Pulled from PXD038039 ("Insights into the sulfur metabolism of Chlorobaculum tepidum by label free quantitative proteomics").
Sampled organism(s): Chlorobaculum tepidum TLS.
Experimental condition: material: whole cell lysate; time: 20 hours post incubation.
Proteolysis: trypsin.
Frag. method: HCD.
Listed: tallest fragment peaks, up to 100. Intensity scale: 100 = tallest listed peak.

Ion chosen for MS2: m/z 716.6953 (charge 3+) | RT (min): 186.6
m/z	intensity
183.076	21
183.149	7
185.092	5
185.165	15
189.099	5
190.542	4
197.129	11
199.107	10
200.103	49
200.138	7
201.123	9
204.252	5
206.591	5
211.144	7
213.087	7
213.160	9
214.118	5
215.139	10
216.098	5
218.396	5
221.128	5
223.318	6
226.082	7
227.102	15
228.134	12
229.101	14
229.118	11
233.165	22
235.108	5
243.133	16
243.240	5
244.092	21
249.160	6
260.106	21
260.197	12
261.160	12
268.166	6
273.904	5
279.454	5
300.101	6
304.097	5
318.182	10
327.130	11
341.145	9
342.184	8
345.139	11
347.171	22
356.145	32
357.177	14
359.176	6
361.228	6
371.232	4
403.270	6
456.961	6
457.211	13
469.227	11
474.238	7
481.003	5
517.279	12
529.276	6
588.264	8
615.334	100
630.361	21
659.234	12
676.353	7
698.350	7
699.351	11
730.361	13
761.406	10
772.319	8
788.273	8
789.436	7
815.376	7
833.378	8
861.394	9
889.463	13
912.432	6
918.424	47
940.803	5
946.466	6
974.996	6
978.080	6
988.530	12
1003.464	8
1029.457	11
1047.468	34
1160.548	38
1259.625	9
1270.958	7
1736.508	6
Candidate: AQFIGIMQVLEGMDPEEIK
Chance of being right: 99%
Theoretical neutral mass: 2147.0643 Da
Cleavages seen: 13 of 18
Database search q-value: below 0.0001
From protein: Heterodisulfide reductase, subunit C/succinate dehydrogenase, subunit C (CT1245, Q8KD12)
Protein positions: 328-346
Measured neutral mass: 2147.064 Da
Residues the ladder does not order: A1-Q2, I4-G5, P15-E17, I18-K19
Peak labels: 615.334 = y5, 200.103 = b2, 918.424 = y8, 1160.548 = y10, 1047.468 = y9, 356.145 = PEE internal, 233.165 = FI-CO internal, 347.171 = b3, 183.076 = b2-NH3, 260.106 = MQ internal, 630.361 = b6, 243.133 = LE internal, 185.165 = VL-CO internal, 227.102 = PE internal, 730.361 = y6, 889.463 = b8, 260.197 = y2, 988.530 = b9, 228.134 = QV internal, 517.279 = b5, 261.160 = FI internal, 1029.457 = y9-H2O, 469.227 = PEEI internal, 199.107 = PE-CO internal, 215.139 = LE-CO internal, 318.182 = FIG internal, 761.406 = b7, 861.394 = y7, 1259.625 = y11, 213.160 = VL internal, 200.138 = QV-CO internal, 213.087 = DP internal, 359.176 = MQV internal, 974.996 = y17++, 185.092 = DP-CO internal, 304.097 = GMD internal, 371.232 = y3-H2O